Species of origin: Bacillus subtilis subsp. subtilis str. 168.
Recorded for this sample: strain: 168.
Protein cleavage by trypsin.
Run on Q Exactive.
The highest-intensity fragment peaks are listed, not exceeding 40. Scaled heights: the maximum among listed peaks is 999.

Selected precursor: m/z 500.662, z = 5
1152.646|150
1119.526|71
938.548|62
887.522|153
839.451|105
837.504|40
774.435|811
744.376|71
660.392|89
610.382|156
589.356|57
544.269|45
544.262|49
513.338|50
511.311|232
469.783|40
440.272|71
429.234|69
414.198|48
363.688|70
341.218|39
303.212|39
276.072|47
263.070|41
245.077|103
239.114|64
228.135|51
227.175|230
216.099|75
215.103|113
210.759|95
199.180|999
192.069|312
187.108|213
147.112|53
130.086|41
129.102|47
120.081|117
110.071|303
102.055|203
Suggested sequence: HTAPHVTLM[Oxidation]DEVDVTNLVAHRK (0.99)
Calculated mass: 2498.2700 Da | Share of listed intensity explained: 34% | Bond coverage: 13 of 21 | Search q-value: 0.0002 | Species: Bacillus subtilis
Fragment annotation: 110.071 immonium H; 511.311 y(4)+; 102.055 immonium E; 610.382 y(5)+; 1152.646 y(10)+; 839.451 b(8)-H2O+; 744.376 b(7)+; 1119.526 b(10)+; 440.272 y(3)+; 363.688 b(7)-H2O++; 429.234 b(8)++; 239.114 b(2)+; 938.548 y(8)+; 147.112 y(1)+; 544.262 b(5)+; 129.102 y(1)-H2O+; 130.086 y(1)-NH3+; 469.783 y(8)++; 837.504 y(7)+; 303.212 y(2)+